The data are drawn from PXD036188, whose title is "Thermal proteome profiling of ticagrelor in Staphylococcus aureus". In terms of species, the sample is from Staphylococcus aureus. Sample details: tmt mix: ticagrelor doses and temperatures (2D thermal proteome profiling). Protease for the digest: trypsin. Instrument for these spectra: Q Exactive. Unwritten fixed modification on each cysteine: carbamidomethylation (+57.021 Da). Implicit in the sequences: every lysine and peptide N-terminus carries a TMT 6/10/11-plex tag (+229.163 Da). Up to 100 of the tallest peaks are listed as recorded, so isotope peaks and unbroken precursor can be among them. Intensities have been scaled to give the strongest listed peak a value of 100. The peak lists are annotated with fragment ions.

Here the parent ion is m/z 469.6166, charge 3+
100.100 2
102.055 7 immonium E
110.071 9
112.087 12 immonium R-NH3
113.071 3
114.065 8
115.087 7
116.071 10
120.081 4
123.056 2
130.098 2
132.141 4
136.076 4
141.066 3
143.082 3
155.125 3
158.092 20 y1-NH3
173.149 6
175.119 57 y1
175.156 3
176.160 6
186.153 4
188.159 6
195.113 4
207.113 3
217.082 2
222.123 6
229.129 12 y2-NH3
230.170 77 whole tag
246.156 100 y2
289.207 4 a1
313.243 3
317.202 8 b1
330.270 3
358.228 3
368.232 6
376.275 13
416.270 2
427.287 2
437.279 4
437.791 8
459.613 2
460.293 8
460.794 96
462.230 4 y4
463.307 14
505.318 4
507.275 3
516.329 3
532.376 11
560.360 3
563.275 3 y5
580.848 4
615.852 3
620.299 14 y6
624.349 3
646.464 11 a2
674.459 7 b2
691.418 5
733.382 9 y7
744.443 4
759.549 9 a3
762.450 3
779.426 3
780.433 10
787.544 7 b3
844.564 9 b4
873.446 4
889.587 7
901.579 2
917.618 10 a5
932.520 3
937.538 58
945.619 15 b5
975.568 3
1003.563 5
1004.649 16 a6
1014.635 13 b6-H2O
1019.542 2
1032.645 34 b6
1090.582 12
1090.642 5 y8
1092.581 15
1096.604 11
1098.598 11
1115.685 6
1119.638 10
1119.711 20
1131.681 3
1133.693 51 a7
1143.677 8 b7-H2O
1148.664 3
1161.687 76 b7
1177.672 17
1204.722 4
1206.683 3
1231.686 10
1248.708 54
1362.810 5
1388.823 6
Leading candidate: SKLGTSEAR
Match probability: 0.99
Close rivals: none in contention
Chemical formula: C54[13C]8H109N15[15N]2O19 | Precursor mass error: -1.1 ppm | Bonds covered: 8 of 8 | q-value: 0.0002 | Precursor neutral mass: 1405.828 Da